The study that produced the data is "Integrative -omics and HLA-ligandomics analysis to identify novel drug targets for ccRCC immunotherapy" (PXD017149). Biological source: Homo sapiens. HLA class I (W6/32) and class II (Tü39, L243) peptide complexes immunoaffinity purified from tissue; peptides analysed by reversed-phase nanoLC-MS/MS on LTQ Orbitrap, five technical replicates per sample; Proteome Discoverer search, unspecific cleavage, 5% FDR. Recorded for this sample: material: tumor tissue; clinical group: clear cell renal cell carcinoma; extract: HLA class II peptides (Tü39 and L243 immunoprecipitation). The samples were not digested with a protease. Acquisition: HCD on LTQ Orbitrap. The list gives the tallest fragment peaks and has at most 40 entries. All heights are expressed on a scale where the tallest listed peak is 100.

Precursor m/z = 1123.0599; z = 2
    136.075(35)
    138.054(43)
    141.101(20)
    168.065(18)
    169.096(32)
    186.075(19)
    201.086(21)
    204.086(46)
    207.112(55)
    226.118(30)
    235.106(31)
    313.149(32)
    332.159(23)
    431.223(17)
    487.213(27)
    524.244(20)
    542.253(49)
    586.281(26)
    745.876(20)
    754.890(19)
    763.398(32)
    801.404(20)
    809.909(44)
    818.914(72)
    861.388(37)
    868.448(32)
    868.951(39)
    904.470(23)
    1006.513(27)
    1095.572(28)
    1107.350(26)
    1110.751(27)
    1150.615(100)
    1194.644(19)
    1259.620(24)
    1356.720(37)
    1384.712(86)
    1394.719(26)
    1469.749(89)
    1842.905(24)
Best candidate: AYPAGSTQPIRIEPSSSQVAEG [0.90]
Bonds covered: 6 of 21
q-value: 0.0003
Source protein: Basement membrane-specific heparan sulfate proteoglycan core protein (HSPG2, P98160)
Protein's organism: Homo sapiens
Residues the ladder does not order: A1-Y2, G5-Q8, P9-I10, R11-E13, P14-G22
Labelled peaks: 861.388 = y9+; 1259.620 = y12+; 1469.749 = y14+; 1842.905 = y18+; 235.106 = b2+; 332.159 = b3+; 1384.712 = b13+; 207.112 = a2+; 1356.720 = a13+; 226.118 = PAG internal; 313.149 = PAGS internal; 487.213 = PSSSQ internal; 542.253 = PAGSTQ internal; 586.281 = PSSSQV internal; 136.075 = imm(Y)